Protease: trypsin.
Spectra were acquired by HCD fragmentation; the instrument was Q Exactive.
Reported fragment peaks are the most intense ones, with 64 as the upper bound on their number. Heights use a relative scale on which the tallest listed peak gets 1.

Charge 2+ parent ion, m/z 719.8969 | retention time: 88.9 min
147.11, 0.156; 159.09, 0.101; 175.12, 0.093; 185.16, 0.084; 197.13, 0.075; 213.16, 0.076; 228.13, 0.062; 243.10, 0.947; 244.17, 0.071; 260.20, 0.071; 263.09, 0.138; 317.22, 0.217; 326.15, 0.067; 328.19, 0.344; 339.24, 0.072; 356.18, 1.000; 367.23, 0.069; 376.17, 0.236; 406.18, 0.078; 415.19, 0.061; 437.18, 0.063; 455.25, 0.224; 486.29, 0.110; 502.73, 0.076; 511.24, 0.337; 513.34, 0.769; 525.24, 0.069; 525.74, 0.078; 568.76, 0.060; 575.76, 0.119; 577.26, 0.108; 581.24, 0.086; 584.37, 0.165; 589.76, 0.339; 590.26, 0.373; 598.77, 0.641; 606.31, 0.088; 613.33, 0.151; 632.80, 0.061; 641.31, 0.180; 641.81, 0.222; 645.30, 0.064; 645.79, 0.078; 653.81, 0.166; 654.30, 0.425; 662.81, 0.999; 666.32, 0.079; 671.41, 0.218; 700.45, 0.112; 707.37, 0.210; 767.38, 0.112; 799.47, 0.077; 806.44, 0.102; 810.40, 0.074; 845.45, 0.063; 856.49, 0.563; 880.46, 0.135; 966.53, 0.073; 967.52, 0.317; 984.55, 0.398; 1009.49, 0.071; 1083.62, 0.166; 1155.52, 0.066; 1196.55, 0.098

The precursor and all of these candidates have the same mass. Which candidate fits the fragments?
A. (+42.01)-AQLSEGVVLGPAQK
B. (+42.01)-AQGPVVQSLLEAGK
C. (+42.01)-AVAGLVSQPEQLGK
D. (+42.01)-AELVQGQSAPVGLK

D
The number of matched b and y ions is 1 for A, 1 for B, 2 for C and 13 for D.

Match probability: 0.99
Labelled peaks: {"b3": 356.18, "b2": 243.10, "y5": 513.34, "y9": 856.49, "y10": 984.55, "a3": 328.19, "y10-NH3": 967.52, "b4": 455.25, "y7": 671.41, "y3": 317.22, "y11": 1083.62, "y6": 584.37, "y1": 147.11, "int LV-CO": 185.16, "y8": 799.47, "int LV": 213.16, "int PV": 197.13, "y10-H2O": 966.53, "y2": 260.20, "int PVGL": 367.23, "int VQ": 228.13}